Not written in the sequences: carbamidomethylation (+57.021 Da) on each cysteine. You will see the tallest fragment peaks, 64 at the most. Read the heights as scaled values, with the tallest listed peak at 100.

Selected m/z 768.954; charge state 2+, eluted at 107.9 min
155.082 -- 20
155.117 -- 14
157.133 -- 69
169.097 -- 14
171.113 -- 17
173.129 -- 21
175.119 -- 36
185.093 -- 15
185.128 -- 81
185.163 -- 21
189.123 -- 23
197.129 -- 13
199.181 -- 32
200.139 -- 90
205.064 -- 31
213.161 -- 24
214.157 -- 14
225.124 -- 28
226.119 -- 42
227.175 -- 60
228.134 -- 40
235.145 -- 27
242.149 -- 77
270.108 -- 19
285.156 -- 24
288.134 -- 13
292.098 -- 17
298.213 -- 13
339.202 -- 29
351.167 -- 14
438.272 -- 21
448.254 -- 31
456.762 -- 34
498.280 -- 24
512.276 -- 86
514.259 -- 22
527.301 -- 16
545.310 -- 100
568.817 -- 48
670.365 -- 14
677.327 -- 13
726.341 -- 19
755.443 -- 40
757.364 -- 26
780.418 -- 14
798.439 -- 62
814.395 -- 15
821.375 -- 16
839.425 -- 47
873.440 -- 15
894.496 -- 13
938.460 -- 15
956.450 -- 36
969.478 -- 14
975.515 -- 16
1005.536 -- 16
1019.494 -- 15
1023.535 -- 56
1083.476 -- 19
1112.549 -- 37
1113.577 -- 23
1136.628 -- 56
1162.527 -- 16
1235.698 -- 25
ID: ALIDKEQPQLVILG (confidence 99%)
Modified residues: none | Formula: C70H121N17O21 | Theoretical neutral mass: 1535.8923 Da | Matched intensity: 33% | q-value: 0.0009 | From protein: Electron transfer flavoprotein subunit beta (etfB, Q1LQF3) | Peptide ends: one end was not made by the enzyme | Residues the ladder does not order: A1-L2, D4-Q7, L13-G14
Ions assigned: 189.123 -> y2+ | 185.128 -> b2+ | 298.213 -> b3+ | 798.439 -> b7+ | 448.254 -> b8++ | 1023.535 -> b9+ | 512.276 -> b9++ | 1136.628 -> b10+ | 568.817 -> b10++ | 1235.698 -> b11+ | 171.113 -> y2-H2O+ | 780.418 -> b7-H2O+ | 1005.536 -> b9-H2O+ | 157.133 -> a2+ | 339.202 -> PQL internal | 438.272 -> PQLV internal

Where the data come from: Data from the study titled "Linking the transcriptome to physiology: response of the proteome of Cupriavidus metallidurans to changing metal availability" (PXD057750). Taxonomy: Cupriavidus metallidurans CH34. Sample conditions: medium: Tris-buffered mineral salt medium with sodium gluconate. Proteins were digested with trypsin. The instrument was Orbitrap Exploris 480, and the fragmentation method was HCD.